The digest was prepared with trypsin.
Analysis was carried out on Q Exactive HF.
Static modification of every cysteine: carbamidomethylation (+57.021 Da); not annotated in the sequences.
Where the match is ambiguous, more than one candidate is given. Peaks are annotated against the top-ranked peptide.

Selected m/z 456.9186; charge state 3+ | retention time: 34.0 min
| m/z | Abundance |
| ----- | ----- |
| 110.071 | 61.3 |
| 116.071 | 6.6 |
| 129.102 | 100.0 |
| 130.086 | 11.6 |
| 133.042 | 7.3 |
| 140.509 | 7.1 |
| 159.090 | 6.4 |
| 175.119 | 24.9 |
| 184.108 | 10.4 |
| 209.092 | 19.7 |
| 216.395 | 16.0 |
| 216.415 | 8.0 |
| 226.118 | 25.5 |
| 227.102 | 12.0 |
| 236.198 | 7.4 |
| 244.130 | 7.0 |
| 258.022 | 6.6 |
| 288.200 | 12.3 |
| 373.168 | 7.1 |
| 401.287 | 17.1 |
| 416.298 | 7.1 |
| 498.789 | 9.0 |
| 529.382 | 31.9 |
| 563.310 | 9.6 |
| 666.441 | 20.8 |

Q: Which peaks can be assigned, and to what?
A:
mz,ion
110.071,imm. H
133.042,imm. C(cam)
175.119,y_1+
226.118,b_2-H2O+
227.102,b_2-NH3+
244.130,b_2+
288.200,y_2+
373.168,b_3+
401.287,y_3+
498.789,y_8++
529.382,y_4+
563.310,y_9++
666.441,y_5+

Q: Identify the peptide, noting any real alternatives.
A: DKEACVHKILR
Posterior probability: 0.99

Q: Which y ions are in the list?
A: y1, y2, y3, y4, y5, y8 and y9.